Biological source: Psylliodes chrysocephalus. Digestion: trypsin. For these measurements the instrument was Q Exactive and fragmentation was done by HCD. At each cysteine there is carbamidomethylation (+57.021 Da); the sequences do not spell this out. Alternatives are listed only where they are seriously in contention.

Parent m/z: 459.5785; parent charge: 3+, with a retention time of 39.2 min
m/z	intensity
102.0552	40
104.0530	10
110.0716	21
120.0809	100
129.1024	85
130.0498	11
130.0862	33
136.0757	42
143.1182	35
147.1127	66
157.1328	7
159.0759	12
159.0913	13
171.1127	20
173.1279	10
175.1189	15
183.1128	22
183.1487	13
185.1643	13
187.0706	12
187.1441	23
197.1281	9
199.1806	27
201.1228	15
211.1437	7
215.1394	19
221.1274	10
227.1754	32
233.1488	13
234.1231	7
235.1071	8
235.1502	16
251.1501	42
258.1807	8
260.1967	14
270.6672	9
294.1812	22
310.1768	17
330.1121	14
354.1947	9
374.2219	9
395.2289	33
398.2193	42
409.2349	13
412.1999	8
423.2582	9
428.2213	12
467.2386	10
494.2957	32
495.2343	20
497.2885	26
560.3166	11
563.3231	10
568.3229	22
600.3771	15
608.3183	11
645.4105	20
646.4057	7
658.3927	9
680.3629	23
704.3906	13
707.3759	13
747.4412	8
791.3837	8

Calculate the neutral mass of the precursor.
From (m/z − 1.00728) × 3 we get 1375.714 Da.

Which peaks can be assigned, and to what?
147.1127 is y(1) +K | 294.1812 is y(2) +F | 395.2289 is y(3) +T | 494.2957 is y(4) +V | 680.3629 is y(6) +GE | 251.1501 is b(2) +IH | 398.2193 is b(3) +F | 497.2885 is b(4) +V | 568.3229 is b(5) +A | 129.1024 is y(1)-H2O | 130.0862 is y(1)-NH3 | 791.3837 is y(7)-H2O | 102.0552 is immonium E | 110.0716 is immonium H | 120.0809 is immonium F

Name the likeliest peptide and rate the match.
IHFVAEGEVTFK
Posterior probability: 99%

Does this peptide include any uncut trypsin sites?
There are none.

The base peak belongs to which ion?
The peak at m/z 120.0809 belongs to immonium F, i.e. the immonium ion of phenylalanine.